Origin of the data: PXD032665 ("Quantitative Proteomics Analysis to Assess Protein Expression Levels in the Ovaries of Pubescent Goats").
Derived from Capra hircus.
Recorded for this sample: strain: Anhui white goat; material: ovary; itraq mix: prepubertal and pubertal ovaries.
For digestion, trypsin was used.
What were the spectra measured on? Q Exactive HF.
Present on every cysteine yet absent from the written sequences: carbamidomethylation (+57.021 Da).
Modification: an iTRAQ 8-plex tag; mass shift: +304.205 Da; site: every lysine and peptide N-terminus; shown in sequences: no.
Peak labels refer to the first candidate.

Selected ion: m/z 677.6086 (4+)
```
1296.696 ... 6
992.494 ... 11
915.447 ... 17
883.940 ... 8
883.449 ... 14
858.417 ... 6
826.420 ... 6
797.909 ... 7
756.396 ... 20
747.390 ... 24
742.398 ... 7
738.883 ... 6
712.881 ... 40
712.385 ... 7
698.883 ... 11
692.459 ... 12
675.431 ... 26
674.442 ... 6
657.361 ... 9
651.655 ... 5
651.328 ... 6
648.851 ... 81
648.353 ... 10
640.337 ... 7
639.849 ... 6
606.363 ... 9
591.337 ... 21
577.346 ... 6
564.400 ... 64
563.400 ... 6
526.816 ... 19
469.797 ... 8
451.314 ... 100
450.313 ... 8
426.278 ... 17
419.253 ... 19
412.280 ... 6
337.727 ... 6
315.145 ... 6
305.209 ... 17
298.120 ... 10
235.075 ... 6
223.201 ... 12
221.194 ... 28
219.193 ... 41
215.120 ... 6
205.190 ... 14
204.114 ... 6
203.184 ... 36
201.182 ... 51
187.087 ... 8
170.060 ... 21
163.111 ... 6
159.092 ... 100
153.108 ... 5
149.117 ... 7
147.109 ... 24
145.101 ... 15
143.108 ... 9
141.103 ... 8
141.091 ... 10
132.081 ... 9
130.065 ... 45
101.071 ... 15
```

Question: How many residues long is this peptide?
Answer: It contains 15 residues.

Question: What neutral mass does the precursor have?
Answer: Using (m/z − 1.00728) × 4, the mass is 2706.405 Da.

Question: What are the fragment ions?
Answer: {"451.314": "y(1)", "564.400": "y(2)", "692.459": "y(3)", "419.253": "b(1)", "426.278": "b(2)++", "469.797": "b(3)++", "526.816": "b(4)++", "591.337": "b(5)++", "1296.696": "b(6)", "648.851": "b(6)++", "712.881": "b(7)++", "756.396": "b(8)++", "858.417": "b(10)++", "915.447": "b(11)++", "674.442": "y(3)-H2O", "675.431": "y(3)-NH3", "639.849": "b(6)-H2O++", "640.337": "b(6)-NH3++", "747.390": "b(8)-H2O++", "235.075": "int. SM[Oxidation]", "315.145": "int. WQ", "101.071": "imm. Q", "159.092": "imm. W", "305.209": "whole tag"}

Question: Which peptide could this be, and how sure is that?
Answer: NKSNEDQSM[Oxidation]GNWQIK [99%]

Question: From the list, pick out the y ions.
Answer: y1, y2 and y3.

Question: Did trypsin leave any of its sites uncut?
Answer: missed=1; after K2.

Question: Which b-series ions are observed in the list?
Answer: b1, b2, b3, b4, b5, b6, b7, b8, b10 and b11.